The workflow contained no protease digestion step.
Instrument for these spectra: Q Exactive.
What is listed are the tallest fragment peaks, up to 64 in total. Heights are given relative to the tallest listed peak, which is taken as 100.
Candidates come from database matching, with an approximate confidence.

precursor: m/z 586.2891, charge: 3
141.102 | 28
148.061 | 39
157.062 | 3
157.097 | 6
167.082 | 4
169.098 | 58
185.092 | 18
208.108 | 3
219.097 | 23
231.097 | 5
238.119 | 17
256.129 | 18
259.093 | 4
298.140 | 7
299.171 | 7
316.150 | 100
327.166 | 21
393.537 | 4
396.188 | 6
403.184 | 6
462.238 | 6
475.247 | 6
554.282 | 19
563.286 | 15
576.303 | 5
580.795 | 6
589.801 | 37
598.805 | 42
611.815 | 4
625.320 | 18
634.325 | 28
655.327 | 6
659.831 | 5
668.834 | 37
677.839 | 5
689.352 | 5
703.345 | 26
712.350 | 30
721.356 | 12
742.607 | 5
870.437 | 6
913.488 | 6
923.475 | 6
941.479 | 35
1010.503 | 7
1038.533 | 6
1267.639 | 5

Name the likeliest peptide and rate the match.
1. EEGKQRAAAPSAASSPAE (prob. 0.99)

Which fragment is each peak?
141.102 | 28 [internal AP-CO]
148.061 | 39 [y1]
157.062 | 3 [n/a]
157.097 | 6 [internal PS-CO]
167.082 | 4 [internal PS-H2O]
169.098 | 58 [internal AP]
185.092 | 18 [internal PS]
208.108 | 3 [n/a]
219.097 | 23 [y2]
231.097 | 5 [a2]
238.119 | 17 [internal APS-H2O]
256.129 | 18 [internal APS]
259.093 | 4 [b2]
298.140 | 7 [y3-H2O]
299.171 | 7 [n/a]
316.150 | 100 [y3]
327.166 | 21 [internal AAPS]
393.537 | 4 [n/a]
396.188 | 6 [n/a]
403.184 | 6 [y4]
462.238 | 6 [b9-H2O 2+]
475.247 | 6 [n/a]
554.282 | 19 [b11-H2O 2+]
563.286 | 15 [b11 2+]
576.303 | 5 [n/a]
580.795 | 6 [n/a]
589.801 | 37 [b12-H2O 2+]
598.805 | 42 [b12 2+]
611.815 | 4 [n/a]
625.320 | 18 [b13-H2O 2+]
634.325 | 28 [b13 2+]
655.327 | 6 [n/a]
659.831 | 5 [n/a]
668.834 | 37 [b14-H2O 2+]
677.839 | 5 [b14 2+]
689.352 | 5 [n/a]
703.345 | 26 [n/a]
712.350 | 30 [b15-H2O 2+]
721.356 | 12 [b15 2+]
742.607 | 5 [n/a]
870.437 | 6 [b8]
913.488 | 6 [a9]
923.475 | 6 [b9-H2O]
941.479 | 35 [b9]
1010.503 | 7 [n/a]
1038.533 | 6 [b10]
1267.639 | 5 [b13]